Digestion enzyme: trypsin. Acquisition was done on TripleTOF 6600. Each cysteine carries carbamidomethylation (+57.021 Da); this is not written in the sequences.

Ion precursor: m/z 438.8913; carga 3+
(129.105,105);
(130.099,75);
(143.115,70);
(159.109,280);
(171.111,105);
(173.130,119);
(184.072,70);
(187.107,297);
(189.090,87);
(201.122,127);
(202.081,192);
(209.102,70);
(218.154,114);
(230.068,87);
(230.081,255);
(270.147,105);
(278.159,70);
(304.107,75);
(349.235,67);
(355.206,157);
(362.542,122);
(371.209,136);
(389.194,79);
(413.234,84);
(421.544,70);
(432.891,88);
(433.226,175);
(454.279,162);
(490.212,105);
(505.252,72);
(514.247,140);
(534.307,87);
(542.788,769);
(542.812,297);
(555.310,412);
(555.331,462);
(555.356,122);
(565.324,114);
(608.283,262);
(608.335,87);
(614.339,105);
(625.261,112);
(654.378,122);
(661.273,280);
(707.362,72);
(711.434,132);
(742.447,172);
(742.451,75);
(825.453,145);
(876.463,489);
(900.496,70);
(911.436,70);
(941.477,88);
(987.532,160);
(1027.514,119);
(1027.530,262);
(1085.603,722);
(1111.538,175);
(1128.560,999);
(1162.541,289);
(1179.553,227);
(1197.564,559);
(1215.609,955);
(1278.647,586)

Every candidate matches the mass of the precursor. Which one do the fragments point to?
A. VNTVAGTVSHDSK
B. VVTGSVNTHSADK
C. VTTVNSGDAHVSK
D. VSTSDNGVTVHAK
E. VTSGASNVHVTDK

D, that is, VSTSDNGVTVHAK.

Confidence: 99%
Assignments:
218.154	y_2
355.206	y_3
454.279	y_4
555.331	y_5
278.159	y_5^2
654.378	y_6
711.434	y_7
825.453	y_8
413.234	y_8^2
1027.514	y_10
514.247	y_10^2
1128.560	y_11
1215.609	y_12
608.283	y_12^2
187.107	b_2
490.212	b_5
661.273	b_7
201.122	y_2-NH3
505.252	y_10-H2O^2
1111.538	y_11-NH3
1197.564	y_12-H2O
270.147	b_3-H2O
159.109	a_2
432.891	prec-H2O^3
433.226	prec-NH3^3
189.090	int. ST
202.081	int. DN-CO
209.102	int. HA
230.081	int. DN